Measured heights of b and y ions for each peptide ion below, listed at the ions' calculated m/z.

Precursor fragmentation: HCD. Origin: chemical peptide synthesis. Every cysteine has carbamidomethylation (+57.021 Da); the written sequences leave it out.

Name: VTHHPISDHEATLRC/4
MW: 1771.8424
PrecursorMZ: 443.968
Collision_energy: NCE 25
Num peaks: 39
179.048 25 y1+
201.123 81 b2+
238.124 26 b4++
286.651 4 b5++
310.663 5 y5++
335.150 48 y2+
338.182 50 b3+
342.170 74 b9+++
343.193 14 b6++
375.184 12 y6++
385.184 171 b10+++
408.863 84 b11+++
433.543 332 y11+++
442.546 10 b12+++
443.714 148 y7++
444.222 999 b8++
448.234 72 y3+
475.241 84 b4+
479.230 102 y12+++
480.241 4 b13+++
501.227 12 y8++
512.752 102 b9++
524.916 516 y13+++
544.743 151 y9++
549.281 187 y4+
558.599 766 y14+++
577.273 18 b10++
601.285 45 y10++
612.791 4 b11++
620.318 203 y5+
649.812 351 y11++
718.341 165 y12++
719.857 5 b13++
749.361 64 y6+
886.420 10 y7+
887.437 19 b8+
1088.479 10 y9+
1201.563 4 y10+
1298.616 3 y11+

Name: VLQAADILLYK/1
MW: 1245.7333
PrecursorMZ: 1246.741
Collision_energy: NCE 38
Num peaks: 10
147.113 306 y1+
213.160 444 b2+
310.176 665 y2+
341.218 999 b3+
412.255 411 b4+
423.260 218 y3+
483.293 281 b5+
536.344 217 y4+
598.320 988 b6+
711.404 374 b7+

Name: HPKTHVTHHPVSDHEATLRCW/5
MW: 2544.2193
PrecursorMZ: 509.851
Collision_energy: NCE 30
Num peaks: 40
205.097 49 y1+
235.119 282 b2+
301.164 94 b5++
350.698 105 b6++
359.190 191 b9+++
365.128 111 y2+
368.184 54 y5++
401.222 154 b7++
403.703 267 y6++
424.563 39 b11+++
464.262 111 b4+
469.751 899 b8++
490.898 765 y12+++
491.916 475 b13+++
521.229 308 y3+
536.584 145 y13+++
536.753 164 y8++
537.603 426 b14+++
538.281 657 b9++
580.617 74 b15+++
582.271 96 y14+++
601.320 40 b5+
604.296 39 b16+++
615.953 111 y15+++
634.313 360 y4+
637.783 383 y10++
648.976 121 y16+++
687.317 230 y11++
694.662 49 y17+++
735.361 935 y5+
735.843 999 y12++
737.371 628 b13++
771.043 35 y19+++
801.437 180 b7+
804.373 82 y13++
806.398 939 y6+
935.440 230 y7+
938.495 145 b8+
1072.499 34 y8+
1274.558 53 y10+

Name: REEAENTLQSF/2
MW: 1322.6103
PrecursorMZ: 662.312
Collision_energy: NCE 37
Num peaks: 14
166.086 877 y1+
253.118 498 y2+
286.151 60 b2+
308.140 15 b5++
365.162 14 b6++
381.177 26 y3+
415.194 183 b3+
415.686 182 b7++
486.231 244 b4+
615.273 583 b5+
729.316 617 b6+
830.364 999 b7+
943.448 480 b8+
1071.506 316 b9+

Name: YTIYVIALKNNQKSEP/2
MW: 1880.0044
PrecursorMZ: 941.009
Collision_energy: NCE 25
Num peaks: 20
116.071 23 y1+
265.118 34 b2+
378.202 43 b3+
460.240 55 y4+
541.266 89 b4+
640.334 114 b5+
670.880 35 y12++
752.412 77 y13++
753.418 60 b6+
775.440 32 b13++
816.385 66 y7+
818.956 161 b14++
824.455 78 b7+
883.478 999 b15++
937.539 32 b8+
944.480 116 y8+
1057.564 69 y9+
1128.601 97 y10+
1241.685 121 y11+
1421.779 40 b12+

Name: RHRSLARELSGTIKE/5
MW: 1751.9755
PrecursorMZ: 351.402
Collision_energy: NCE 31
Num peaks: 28
147.587 14 b2++
148.060 80 y1+
195.123 11 y3++
225.638 69 b3++
245.647 41 y4++
269.154 41 b4++
276.155 789 y2+
293.179 275 b7+++
294.167 20 b2+
325.696 18 b5++
336.193 999 b8+++
361.214 54 b6++
373.888 287 b9+++
374.216 177 y7++
389.239 283 y3+
402.899 321 b10+++
406.235 13 y11+++
421.906 463 b11+++
435.245 30 y12+++
439.265 30 b7++
455.588 208 b12+++
490.287 37 y4+
503.786 24 b8++
547.309 29 y5+
552.306 81 y10++
560.328 60 b9++
603.844 39 b10++
632.355 36 b11++

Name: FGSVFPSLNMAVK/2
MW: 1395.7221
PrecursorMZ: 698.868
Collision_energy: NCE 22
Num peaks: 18
147.113 63 y1+
205.097 24 b2+
292.129 78 b3+
391.198 117 b4+
430.239 47 y8++
503.773 114 y9++
538.266 177 b5+
562.302 19 y5+
625.334 21 y12++
635.319 33 b6+
675.386 19 y6+
762.418 49 y7+
859.471 999 y8+
1006.539 445 y9+
1105.607 53 y10+
1151.555 18 b11+
1249.661 18 y12+
1250.624 29 b12+

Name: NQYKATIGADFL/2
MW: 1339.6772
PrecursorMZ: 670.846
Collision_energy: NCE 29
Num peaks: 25
132.102 212 y1+
243.109 779 b2+
279.170 914 y2+
394.197 74 y3+
406.172 300 b3+
410.222 22 b7++
438.732 48 b8++
465.234 38 y4+
474.251 67 b9++
522.256 61 y5+
531.764 543 b10++
534.267 67 b4+
605.299 202 b11++
605.304 202 b5+
635.340 77 y6+
706.352 209 b6+
736.388 23 y7+
807.425 13 y8+
819.436 305 b7+
876.457 89 b8+
935.520 98 y9+
947.495 110 b9+
1062.521 999 b10+
1098.583 265 y10+
1209.590 69 b11+

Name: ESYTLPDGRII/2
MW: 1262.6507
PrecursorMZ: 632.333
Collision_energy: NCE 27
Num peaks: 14
132.102 14 y1+
217.082 14 b2+
245.186 13 y2+
335.698 39 y6++
380.145 26 b3+
392.240 19 y7++
458.309 76 y4+
481.193 58 b4+
573.336 51 y5+
594.277 45 b5+
670.388 999 y6+
783.472 83 y7+
884.520 89 y8+
1047.583 21 y9+

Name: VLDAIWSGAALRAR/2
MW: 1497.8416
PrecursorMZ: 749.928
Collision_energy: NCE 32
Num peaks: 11
175.119 194 y1+
213.160 173 b2+
328.187 225 b3+
399.224 274 b4+
494.278 184 y9++
550.820 86 y10++
586.338 999 y11++
643.852 77 y12++
801.469 130 y8+
987.548 285 y9+
1324.737 70 b13+